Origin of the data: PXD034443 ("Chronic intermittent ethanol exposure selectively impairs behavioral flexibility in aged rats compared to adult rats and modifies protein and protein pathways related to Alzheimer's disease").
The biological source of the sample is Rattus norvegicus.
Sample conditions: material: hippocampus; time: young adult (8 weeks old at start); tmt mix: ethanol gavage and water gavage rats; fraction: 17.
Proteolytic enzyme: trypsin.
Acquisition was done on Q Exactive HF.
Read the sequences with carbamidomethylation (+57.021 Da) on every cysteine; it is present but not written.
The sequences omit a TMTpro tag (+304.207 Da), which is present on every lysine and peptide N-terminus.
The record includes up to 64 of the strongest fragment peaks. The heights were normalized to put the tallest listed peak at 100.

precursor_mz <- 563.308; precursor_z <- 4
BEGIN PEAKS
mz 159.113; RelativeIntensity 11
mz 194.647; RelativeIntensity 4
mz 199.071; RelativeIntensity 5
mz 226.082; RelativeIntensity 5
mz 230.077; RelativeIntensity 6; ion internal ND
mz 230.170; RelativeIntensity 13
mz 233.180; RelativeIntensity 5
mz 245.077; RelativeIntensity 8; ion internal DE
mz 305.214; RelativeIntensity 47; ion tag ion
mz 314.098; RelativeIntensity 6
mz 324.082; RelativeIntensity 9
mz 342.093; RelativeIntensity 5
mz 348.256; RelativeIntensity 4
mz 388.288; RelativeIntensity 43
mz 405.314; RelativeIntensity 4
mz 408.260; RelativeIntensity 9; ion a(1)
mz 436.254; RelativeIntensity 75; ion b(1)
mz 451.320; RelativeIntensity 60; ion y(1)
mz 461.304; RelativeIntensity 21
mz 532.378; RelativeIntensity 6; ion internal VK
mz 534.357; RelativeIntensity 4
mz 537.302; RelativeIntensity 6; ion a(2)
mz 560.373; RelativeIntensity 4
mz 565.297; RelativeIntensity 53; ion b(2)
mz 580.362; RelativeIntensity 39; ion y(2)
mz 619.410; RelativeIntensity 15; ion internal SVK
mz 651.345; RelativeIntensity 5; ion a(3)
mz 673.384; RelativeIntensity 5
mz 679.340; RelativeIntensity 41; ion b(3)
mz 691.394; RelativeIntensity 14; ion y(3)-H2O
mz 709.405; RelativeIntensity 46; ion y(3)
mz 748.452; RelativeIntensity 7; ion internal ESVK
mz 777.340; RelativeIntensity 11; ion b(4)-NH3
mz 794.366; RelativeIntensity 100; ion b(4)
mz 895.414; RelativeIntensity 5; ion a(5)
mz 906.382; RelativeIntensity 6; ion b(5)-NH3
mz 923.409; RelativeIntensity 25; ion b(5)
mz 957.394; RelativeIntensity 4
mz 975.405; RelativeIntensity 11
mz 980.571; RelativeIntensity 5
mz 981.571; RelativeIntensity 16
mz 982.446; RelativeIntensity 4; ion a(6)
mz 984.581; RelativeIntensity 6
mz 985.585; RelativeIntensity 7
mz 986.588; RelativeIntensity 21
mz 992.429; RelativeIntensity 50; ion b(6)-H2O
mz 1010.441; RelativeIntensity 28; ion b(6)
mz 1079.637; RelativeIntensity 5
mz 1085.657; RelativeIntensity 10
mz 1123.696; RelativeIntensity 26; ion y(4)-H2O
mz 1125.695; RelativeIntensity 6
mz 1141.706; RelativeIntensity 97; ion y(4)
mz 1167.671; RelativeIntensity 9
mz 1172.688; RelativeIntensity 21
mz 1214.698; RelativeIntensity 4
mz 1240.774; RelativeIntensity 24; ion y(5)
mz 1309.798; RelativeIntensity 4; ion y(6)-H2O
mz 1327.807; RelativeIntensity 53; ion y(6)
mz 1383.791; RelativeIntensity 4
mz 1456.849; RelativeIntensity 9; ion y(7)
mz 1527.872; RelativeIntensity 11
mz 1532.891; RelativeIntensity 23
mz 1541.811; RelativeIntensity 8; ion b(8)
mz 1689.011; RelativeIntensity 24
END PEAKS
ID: MENDESVKEEK
Certainty: 0.99
Formula: C77[13C]21H163N17[15N]6O33S; Calculated monoisotopic mass: 2249.2031 Da; Share of listed intensity explained: 73%; Bond coverage: 10 of 10; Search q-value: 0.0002; Neutral mass: 2249.203 Da; Order taken from the database: none